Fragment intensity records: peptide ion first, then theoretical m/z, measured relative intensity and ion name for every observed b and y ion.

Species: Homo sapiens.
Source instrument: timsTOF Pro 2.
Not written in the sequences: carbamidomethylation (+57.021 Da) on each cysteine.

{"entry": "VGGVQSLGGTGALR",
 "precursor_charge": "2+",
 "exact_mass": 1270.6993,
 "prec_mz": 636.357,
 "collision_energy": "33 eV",
 "ions": {"288.203": [47, "y2"], "313.187": [41, "b4"], "416.262": [23, "y4"], "441.246": [29, "b5"], "517.309": [37, "y5"], "528.278": [57, "b6"], "574.331": [41, "y6"], "631.352": [56, "y7"], "641.362": [100, "b7"], "698.383": [21, "b8"], "744.436": [54, "y8"], "831.468": [83, "y9"], "959.527": [84, "y10"], "1115.617": [21, "y12"], "1172.638": [31, "y13"]}}

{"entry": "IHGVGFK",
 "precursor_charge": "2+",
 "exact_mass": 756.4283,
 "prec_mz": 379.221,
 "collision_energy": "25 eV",
 "ions": {"251.150": [47, "b2"], "294.181": [86, "y2"], "308.172": [100, "b3"], "351.203": [38, "y3"], "407.240": [5, "b4"], "450.271": [19, "y4"], "464.262": [69, "b5"], "507.293": [97, "y5"], "611.330": [67, "b6"], "644.352": [69, "y6"]}}

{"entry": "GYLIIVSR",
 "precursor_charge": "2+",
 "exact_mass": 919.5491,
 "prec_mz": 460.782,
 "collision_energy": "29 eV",
 "ions": {"175.119": [100, "y1"], "361.219": [25, "y3"], "474.303": [53, "y4"], "587.388": [51, "y5"], "700.472": [50, "y6"]}}

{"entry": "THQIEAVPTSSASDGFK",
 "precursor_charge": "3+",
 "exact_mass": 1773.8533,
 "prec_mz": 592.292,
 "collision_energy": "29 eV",
 "ions": {"239.114": [34, "b2"], "340.672": [74, "b6^2"], "367.172": [25, "b3"], "466.230": [59, "y4"], "480.257": [33, "b4"], "498.735": [56, "y10^2"], "548.269": [21, "y11^2"], "553.262": [26, "y5"], "609.299": [43, "b5"], "624.299": [24, "y6"], "680.336": [80, "b6"], "711.331": [39, "y7"], "779.405": [70, "b7"], "798.363": [100, "y8"], "899.411": [25, "y9"], "996.463": [29, "y10"]}}

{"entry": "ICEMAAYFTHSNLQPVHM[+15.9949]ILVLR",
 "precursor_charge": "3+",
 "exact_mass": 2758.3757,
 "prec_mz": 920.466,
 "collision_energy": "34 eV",
 "ions": {"534.205": [45, "b4"], "547.331": [62, "y9^2"], "605.242": [75, "b5"], "667.902": [100, "y11^2"], "676.279": [52, "b6"], "961.027": [91, "y16^2"], "1078.078": [81, "y18^2"], "1093.655": [47, "y9"], "1221.714": [55, "y10"], "1224.518": [65, "b10"], "1243.638": [74, "y21^2"]}}

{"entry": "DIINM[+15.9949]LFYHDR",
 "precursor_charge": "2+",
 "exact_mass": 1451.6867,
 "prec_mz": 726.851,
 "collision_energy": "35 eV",
 "ions": {"427.205": [83, "y3"], "456.245": [93, "b4"], "590.268": [80, "y4"], "603.281": [40, "b5"], "737.337": [100, "y5"], "850.421": [38, "y6"], "863.433": [40, "b7"], "997.456": [54, "y7"], "1111.499": [16, "y8"], "1163.555": [63, "b9"], "1224.583": [34, "y9"], "1278.582": [37, "b10"]}}

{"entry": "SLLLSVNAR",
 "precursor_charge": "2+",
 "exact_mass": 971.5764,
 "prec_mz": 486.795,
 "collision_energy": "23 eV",
 "ions": {"314.207": [58, "b3"], "360.199": [36, "y3"], "427.292": [20, "b4"], "459.267": [21, "y4"], "546.299": [47, "y5"], "659.383": [100, "y6"], "772.468": [99, "y7"]}}

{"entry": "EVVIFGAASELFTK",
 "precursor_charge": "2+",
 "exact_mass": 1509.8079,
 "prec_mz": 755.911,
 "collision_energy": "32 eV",
 "ions": {"328.187": [100, "b3"], "395.229": [42, "y3"], "441.271": [73, "b4"], "508.313": [45, "y4"], "588.339": [41, "b5"], "637.356": [21, "y5"], "645.361": [49, "b6"], "716.398": [49, "b7"], "724.388": [42, "y6"], "787.435": [68, "b8"], "795.425": [42, "y7"], "866.462": [33, "y8"], "874.467": [32, "b9"], "923.483": [46, "y9"], "1003.509": [28, "b10"], "1070.552": [94, "y10"], "1116.594": [52, "b11"], "1183.636": [51, "y11"], "1282.704": [41, "y12"]}}

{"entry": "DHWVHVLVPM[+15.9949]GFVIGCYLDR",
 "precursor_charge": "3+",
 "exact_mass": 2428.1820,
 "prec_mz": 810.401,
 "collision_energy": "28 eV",
 "ions": {"403.230": [84, "y3"], "444.230": [72, "b7^2"], "493.764": [76, "b8^2"], "498.253": [83, "y8^2"], "615.808": [9, "b10^2"], "675.300": [53, "b5"], "717.853": [100, "b12^2"], "722.342": [88, "y12^2"], "726.324": [30, "y5"], "767.387": [62, "b13^2"], "771.876": [51, "y13^2"], "774.368": [73, "b6"], "783.345": [50, "y6"], "823.929": [11, "b14^2"], "887.452": [71, "b7"], "896.429": [45, "y7"], "986.521": [45, "b8"], "995.498": [31, "y8"], "1443.676": [34, "y12"]}}

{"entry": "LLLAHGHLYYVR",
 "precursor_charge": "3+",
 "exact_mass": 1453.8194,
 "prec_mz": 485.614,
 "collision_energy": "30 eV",
 "ions": {"437.251": [49, "y3"], "454.243": [100, "y7^2"], "548.355": [18, "b5"], "558.291": [87, "y9^2"], "600.314": [52, "y4"], "671.375": [80, "y11^2"], "713.398": [53, "y5"], "907.478": [56, "y7"]}}

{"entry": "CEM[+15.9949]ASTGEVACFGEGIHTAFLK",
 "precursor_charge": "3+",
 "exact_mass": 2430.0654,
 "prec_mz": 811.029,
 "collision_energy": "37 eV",
 "ions": {"407.265": [77, "y3"], "437.116": [70, "b3"], "508.153": [74, "b4"], "536.793": [58, "y10^2"], "579.350": [71, "y5"], "690.342": [88, "y12^2"], "716.409": [39, "y6"], "725.861": [71, "y13^2"], "775.395": [54, "y14^2"], "829.493": [34, "y7"], "868.427": [96, "y16^2"], "882.297": [74, "b8"], "886.515": [83, "y8"], "918.951": [73, "y17^2"], "962.467": [81, "y18^2"], "981.365": [66, "b9"], "997.986": [71, "y19^2"], "1015.557": [92, "y9"], "1071.503": [100, "y20^2"], "1072.579": [33, "y10"], "1086.445": [57, "b20^2"], "1219.647": [37, "y11"], "1379.678": [63, "y12"], "1450.715": [29, "y13"]}}

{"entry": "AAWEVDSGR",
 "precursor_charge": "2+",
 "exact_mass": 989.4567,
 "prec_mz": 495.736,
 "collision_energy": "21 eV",
 "ions": {"329.161": [16, "b3"], "434.199": [38, "y4"], "458.203": [85, "b4"], "533.268": [100, "y5"], "557.272": [25, "b5"], "662.310": [96, "y6"], "759.331": [18, "b7"], "848.390": [34, "y7"], "919.427": [18, "y8"]}}